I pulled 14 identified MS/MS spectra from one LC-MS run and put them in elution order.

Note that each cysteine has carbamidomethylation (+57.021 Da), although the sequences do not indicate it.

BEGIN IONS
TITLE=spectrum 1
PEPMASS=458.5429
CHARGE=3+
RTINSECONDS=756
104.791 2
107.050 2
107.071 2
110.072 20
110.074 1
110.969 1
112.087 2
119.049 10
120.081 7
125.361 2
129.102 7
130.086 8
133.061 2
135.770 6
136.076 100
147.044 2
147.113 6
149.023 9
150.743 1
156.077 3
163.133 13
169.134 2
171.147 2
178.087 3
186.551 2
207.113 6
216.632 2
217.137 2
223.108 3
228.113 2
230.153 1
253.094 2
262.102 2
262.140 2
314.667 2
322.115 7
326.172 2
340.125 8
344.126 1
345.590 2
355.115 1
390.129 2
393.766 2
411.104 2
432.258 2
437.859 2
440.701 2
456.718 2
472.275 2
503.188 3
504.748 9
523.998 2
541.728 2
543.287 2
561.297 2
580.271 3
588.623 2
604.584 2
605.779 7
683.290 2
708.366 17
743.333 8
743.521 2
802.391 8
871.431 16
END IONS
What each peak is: 147.113 = y1 +K; 432.258 = y3 +RE; 216.632 = y3++; 561.297 = y4 +E; 708.366 = y5 +F; 871.431 = y6 +Y; 504.748 = y7++ +H; 605.779 = y9++ +SD; 503.188 = b4; 129.102 = y1-H2O; 130.086 = y1-NH3; 543.287 = y4-H2O; 223.108 = a2; 253.094 = internal DH; 322.115 = internal SDH-H2O; 340.125 = internal SDH; 110.072 = H immonium; 112.087 = R-NH3 immonium; 120.081 = F immonium; 136.076 = Y immonium
Putative peptide: YSDHYFEREK, very high

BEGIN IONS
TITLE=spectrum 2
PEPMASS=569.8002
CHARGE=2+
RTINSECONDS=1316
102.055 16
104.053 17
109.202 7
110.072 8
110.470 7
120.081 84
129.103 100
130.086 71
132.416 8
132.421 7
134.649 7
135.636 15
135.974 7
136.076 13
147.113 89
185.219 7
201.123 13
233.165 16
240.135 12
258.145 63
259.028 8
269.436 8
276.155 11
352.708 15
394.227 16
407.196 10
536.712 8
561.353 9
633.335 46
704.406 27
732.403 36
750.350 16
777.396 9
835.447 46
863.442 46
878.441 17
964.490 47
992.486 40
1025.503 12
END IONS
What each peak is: 147.113 = y1 +K; 276.155 = y2 +E; 407.196 = y3 +M; 777.396 = y6 +RDV; 878.441 = y7 +T; 1025.503 = y8 +F; 633.335 = b5; 732.403 = b6 +V; 863.442 = b7 +M; 992.486 = b8 +E; 129.103 = y1-H2O; 130.086 = y1-NH3; 258.145 = y2-H2O; 233.165 = a2; 704.406 = a6; 835.447 = a7; 964.490 = a8; 102.055 = E immonium; 104.053 = M immonium; 120.081 = F immonium
Putative peptide: LFTRDVMEK, very high

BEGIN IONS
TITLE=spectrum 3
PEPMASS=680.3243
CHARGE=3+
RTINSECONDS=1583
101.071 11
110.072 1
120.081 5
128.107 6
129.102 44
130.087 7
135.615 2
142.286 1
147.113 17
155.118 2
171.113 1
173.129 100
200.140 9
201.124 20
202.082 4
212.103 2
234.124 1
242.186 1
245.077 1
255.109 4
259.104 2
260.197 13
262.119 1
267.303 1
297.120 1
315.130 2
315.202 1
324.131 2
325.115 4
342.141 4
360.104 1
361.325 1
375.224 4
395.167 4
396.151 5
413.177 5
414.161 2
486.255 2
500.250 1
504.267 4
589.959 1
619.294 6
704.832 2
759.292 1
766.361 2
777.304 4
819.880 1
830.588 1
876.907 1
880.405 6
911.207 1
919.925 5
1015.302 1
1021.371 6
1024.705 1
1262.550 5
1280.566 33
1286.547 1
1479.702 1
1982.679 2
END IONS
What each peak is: 147.113 = y1 +K; 260.197 = y2 +L; 375.224 = y3 +D; 504.267 = y4 +E; 619.294 = y5 +D; 766.361 = y6 +F; 880.405 = y7 +N; 1280.566 = y11; 704.832 = y12++ +K; 1479.702 = y13 +A; 919.925 = y17++; 201.124 = b2 +TV; 129.102 = y1-H2O; 130.087 = y1-NH3; 242.186 = y2-H2O; 486.255 = y4-H2O; 1262.550 = y11-H2O; 173.129 = a2; 200.140 = internal AK; 202.082 = internal SN; 234.124 = internal NF-CO; 245.077 = internal DE; 259.104 = internal SNG; 262.119 = internal NF; 360.104 = internal DED; 120.081 = F immonium
Putative peptide: TVSNGTAKPTSDNFDEDLK, very high

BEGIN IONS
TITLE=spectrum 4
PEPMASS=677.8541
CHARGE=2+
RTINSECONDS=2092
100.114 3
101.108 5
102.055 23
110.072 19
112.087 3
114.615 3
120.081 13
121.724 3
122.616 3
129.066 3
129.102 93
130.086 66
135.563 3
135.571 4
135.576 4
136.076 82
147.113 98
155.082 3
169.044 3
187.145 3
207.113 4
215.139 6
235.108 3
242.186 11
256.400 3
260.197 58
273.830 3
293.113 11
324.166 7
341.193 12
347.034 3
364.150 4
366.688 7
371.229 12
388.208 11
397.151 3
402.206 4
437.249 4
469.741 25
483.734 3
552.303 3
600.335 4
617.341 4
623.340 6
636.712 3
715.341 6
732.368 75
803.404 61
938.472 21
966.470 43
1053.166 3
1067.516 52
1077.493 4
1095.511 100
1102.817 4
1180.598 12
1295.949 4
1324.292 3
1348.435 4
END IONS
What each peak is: 147.113 = y1 +K; 260.197 = y2 +L; 552.303 = y4 +YE; 623.340 = y5 +A; 341.193 = b3 +PSR; 617.341 = b5 +LY; 732.368 = b6 +D; 366.688 = b6++; 803.404 = b7 +A; 402.206 = b7++; 966.470 = b8 +Y; 483.734 = b8++; 1095.511 = b9 +E; 129.102 = y1-H2O; 130.086 = y1-NH3; 242.186 = y2-H2O; 371.229 = y3-H2O; 324.166 = b3-NH3; 437.249 = b4-NH3; 715.341 = b6-NH3; 1077.493 = b9-H2O; 938.472 = a8; 1067.516 = a9; 207.113 = internal AY-CO; 235.108 = internal AY; 293.113 = internal YE; 364.150 = internal AYE; 101.108 = K immonium; 102.055 = E immonium; 112.087 = R-NH3 immonium; 136.076 = Y immonium
Putative peptide: PSRLYDAYELK, high

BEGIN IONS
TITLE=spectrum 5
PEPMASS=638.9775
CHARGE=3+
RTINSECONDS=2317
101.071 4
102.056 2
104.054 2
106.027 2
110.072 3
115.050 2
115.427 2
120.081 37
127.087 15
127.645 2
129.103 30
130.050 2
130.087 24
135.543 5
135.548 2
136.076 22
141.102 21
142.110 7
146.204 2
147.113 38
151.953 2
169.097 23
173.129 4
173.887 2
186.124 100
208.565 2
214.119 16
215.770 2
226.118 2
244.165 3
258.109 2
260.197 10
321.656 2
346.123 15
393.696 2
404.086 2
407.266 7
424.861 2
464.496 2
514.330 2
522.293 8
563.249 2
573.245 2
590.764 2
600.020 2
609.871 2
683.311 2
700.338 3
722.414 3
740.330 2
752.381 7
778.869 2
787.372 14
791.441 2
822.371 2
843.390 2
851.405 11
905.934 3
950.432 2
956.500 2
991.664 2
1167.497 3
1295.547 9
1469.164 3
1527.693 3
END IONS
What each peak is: 147.113 = y1 +K; 260.197 = y2 +I; 407.266 = y3 +F; 522.293 = y4 +D; 752.381 = y6 +TE; 787.372 = y13++; 851.405 = y14++ +Q; 214.119 = b2 +NV; 129.103 = y1-H2O; 130.087 = y1-NH3; 778.869 = y13-NH3++; 186.124 = a2; 258.109 = internal QE; 346.123 = internal TED; 101.071 = Q immonium; 102.056 = E immonium; 120.081 = F immonium; 136.076 = Y immonium
Putative peptide: NVQASRQESYTEDFIK, high

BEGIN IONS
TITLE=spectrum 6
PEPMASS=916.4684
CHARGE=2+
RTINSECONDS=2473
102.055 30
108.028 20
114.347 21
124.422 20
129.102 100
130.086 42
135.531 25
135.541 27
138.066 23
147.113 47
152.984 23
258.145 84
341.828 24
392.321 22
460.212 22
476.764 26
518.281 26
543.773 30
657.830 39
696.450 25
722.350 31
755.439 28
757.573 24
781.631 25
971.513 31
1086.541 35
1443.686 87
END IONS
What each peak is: 147.113 = y1 +K; 518.281 = y4 +EIE; 755.439 = b6; 971.513 = b8 +TD; 1086.541 = b9 +D; 543.773 = b9++; 657.830 = b11++ +LD; 1443.686 = b12 +E; 722.350 = b12++; 129.102 = y1-H2O; 130.086 = y1-NH3; 258.145 = y2-H2O; 102.055 = E immonium
Putative peptide: KIERLDTDDLDEIEK, high

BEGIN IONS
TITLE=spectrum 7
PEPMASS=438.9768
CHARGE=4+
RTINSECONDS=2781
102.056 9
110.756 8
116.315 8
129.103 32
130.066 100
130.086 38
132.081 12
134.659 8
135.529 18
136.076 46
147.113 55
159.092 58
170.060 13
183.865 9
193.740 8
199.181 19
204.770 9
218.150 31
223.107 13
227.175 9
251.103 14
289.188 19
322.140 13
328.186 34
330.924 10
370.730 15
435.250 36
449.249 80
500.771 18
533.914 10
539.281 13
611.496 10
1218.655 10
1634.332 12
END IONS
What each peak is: 147.113 = y1 +K; 218.150 = y2 +A; 289.188 = y3 +A; 539.281 = y5 +SY; 328.186 = b5++; 449.249 = b7++ +IE; 129.103 = y1-H2O; 130.086 = y1-NH3; 223.107 = internal SY-CO; 251.103 = internal SY; 322.140 = internal SYA; 102.056 = E immonium; 136.076 = Y immonium; 159.092 = W immonium
Putative peptide: RLNDRIEMWSYAAK, high

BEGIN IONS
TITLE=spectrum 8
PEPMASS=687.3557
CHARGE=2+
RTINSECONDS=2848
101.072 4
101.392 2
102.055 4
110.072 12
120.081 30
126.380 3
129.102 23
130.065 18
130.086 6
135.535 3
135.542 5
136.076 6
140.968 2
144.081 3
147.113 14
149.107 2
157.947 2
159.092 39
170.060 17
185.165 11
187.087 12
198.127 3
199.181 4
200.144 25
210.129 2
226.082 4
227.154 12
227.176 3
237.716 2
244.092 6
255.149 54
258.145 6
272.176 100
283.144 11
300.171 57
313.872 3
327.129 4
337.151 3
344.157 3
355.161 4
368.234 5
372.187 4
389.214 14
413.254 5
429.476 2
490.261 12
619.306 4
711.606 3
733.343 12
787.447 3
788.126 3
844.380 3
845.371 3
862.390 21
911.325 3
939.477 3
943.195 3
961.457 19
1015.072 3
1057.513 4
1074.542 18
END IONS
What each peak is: 147.113 = y1 +K; 389.214 = y3 +NQ; 490.261 = y4 +T; 619.306 = y5 +E; 733.343 = y6 +N; 862.390 = y7 +E; 961.457 = y8 +V; 1074.542 = y9 +L; 300.171 = b2 +WL; 413.254 = b3 +L; 129.102 = y1-H2O; 130.086 = y1-NH3; 258.145 = y2-NH3; 372.187 = y3-NH3; 844.380 = y7-H2O; 845.371 = y7-NH3; 1057.513 = y9-NH3; 272.176 = a2; 199.181 = internal LL-CO; 226.082 = internal EN-H2O; 227.176 = internal LL; 244.092 = internal EN; 344.157 = internal TNQ; 101.072 = Q immonium; 102.055 = E immonium; 159.092 = W immonium
Putative peptide: WLLVENETNQK, very high

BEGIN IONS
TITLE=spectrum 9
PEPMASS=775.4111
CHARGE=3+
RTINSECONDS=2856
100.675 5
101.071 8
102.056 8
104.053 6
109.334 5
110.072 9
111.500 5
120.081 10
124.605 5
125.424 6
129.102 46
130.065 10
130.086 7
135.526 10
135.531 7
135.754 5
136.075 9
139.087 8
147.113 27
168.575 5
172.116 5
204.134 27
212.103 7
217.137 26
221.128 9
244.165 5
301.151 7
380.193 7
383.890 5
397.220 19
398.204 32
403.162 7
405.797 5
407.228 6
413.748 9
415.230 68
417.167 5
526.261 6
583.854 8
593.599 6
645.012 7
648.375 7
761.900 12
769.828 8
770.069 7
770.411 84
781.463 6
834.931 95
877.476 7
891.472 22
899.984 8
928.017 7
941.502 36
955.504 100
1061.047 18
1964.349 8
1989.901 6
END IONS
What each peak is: 147.113 = y1 +K; 204.134 = y2 +G; 415.230 = y4 +PN; 413.748 = b7++; 583.854 = b10++ +ILN; 648.375 = b11++ +E; 770.411 = b13++ +ED; 834.931 = b14++ +E; 891.472 = b15++ +I; 955.504 = b16++ +Q; 1061.047 = b18++ +PN; 129.102 = y1-H2O; 130.086 = y1-NH3; 301.151 = y3-NH3; 397.220 = y4-H2O; 398.204 = y4-NH3; 526.261 = y5-NH3; 761.900 = b13-NH3++; 212.103 = internal PN; 101.071 = Q immonium; 102.056 = E immonium
Putative peptide: RLLGTREILNEEDEIQPNGK, high

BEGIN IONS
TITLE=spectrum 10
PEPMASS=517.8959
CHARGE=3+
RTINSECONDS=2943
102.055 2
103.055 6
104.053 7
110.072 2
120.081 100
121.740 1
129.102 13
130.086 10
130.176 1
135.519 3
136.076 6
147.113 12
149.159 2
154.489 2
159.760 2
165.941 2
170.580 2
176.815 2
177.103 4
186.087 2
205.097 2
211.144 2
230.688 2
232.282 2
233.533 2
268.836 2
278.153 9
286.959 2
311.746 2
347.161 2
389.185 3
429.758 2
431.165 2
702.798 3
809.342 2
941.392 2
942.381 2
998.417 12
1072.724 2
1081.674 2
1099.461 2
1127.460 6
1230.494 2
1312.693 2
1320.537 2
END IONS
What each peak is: 147.113 = y1 +K; 278.153 = y2 +M; 702.798 = y12++; 205.097 = b2 +FG; 129.102 = y1-H2O; 130.086 = y1-NH3; 389.185 = y3-H2O; 941.392 = b8-H2O; 942.381 = b8-NH3; 1127.460 = b10-H2O; 177.103 = a2; 186.087 = internal GGA; 102.055 = E immonium; 104.053 = M immonium; 120.081 = F immonium; 136.076 = Y immonium
Putative peptide: FGGAFCRYADEMK, high

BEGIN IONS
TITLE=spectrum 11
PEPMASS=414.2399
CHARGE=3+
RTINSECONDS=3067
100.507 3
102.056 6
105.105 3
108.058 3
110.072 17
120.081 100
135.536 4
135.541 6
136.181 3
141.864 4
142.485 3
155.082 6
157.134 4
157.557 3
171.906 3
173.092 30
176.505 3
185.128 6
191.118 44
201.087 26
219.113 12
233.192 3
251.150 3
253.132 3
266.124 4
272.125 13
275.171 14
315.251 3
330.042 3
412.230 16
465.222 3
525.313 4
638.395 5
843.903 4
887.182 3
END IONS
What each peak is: 275.171 = y3 +GAK; 412.230 = y4 +H; 525.313 = y5 +L; 638.395 = y6 +L; 219.113 = b2 +AF; 191.118 = a2; 157.134 = internal AL-CO; 173.092 = internal AE-CO; 185.128 = internal AL; 201.087 = internal AE; 251.150 = internal LH; 266.124 = internal HGA; 272.125 = internal AEA; 102.056 = E immonium; 110.072 = H immonium; 120.081 = F immonium
Putative peptide: AFAEALLLHGAK, high

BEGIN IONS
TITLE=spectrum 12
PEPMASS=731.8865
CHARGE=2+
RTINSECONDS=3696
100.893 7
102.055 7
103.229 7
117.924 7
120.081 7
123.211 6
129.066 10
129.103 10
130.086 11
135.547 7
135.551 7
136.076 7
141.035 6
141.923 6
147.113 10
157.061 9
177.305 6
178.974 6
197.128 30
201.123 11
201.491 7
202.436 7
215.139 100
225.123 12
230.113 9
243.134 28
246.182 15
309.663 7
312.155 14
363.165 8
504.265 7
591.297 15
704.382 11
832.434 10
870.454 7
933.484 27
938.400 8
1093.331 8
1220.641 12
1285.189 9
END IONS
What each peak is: 147.113 = y1 +K; 246.182 = y2 +V; 504.265 = y4 +EE; 591.297 = y5 +S; 704.382 = y6 +L; 832.434 = y7 +Q; 933.484 = y8 +T; 1220.641 = y11 +SSL; 243.134 = b2 +EI; 129.103 = y1-H2O; 130.086 = y1-NH3; 225.123 = b2-H2O; 312.155 = b3-H2O; 102.055 = a1; 215.139 = a2; 201.123 = internal IS; 230.113 = internal TQ
Putative peptide: EISSLTQLSEEVK, very high

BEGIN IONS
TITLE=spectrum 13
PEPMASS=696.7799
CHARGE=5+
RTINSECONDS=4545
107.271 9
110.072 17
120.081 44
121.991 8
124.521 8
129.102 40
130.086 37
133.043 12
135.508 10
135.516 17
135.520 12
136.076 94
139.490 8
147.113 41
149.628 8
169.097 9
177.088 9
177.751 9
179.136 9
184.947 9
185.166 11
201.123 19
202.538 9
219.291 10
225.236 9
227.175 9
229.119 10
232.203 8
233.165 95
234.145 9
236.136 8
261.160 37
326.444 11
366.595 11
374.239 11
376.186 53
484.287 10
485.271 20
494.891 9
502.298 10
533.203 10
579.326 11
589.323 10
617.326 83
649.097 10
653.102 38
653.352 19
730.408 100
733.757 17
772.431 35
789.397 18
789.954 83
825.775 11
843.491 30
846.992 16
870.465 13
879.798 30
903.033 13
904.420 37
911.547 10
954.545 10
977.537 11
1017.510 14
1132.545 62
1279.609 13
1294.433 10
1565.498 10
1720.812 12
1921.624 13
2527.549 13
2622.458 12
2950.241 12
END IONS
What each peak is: 147.113 = y1 +K; 374.239 = y4 +GGL; 502.298 = y5 +Q; 617.326 = y6 +D; 730.408 = y7 +L; 843.491 = y8 +I; 789.954 = b14++; 903.033 = b16++ +LL; 733.757 = b19+++ +KHE; 879.798 = b22+++ +DCY; 129.102 = y1-H2O; 130.086 = y1-NH3; 485.271 = y5-NH3; 185.166 = a2; 484.287 = internal VVRE; 110.072 = H immonium; 133.043 = C(cam) immonium; 136.076 = Y immonium
Putative peptide: LVVREVATRPLTQDLLKHEDCYILDQGGLK, high

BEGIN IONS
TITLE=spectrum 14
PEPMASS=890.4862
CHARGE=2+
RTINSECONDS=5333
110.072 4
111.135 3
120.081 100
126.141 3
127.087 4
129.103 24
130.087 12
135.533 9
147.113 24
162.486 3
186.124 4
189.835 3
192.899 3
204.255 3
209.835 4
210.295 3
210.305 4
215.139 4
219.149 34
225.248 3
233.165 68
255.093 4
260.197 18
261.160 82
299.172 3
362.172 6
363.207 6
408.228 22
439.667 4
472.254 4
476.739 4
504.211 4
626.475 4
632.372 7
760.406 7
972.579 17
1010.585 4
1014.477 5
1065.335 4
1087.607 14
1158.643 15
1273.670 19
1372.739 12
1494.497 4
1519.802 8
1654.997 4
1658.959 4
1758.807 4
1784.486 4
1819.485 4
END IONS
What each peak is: 147.113 = y1 +K; 260.197 = y2 +L; 632.372 = y5 +RTD; 972.579 = y8 +QIV; 1087.607 = y9 +D; 1158.643 = y10 +A; 1273.670 = y11 +D; 1372.739 = y12 +V; 1519.802 = y13 +F; 760.406 = y13++; 261.160 = b2 +FL; 408.228 = b3 +F; 129.103 = y1-H2O; 130.087 = y1-NH3; 233.165 = a2; 362.172 = internal FVD; 120.081 = F immonium
Putative peptide: FLFVDADQIVRTDLK, very high

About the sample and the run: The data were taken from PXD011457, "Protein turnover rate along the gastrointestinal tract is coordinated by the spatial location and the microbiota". organism=Mus musculus. The digest was prepared with trypsin. These are HCD spectra.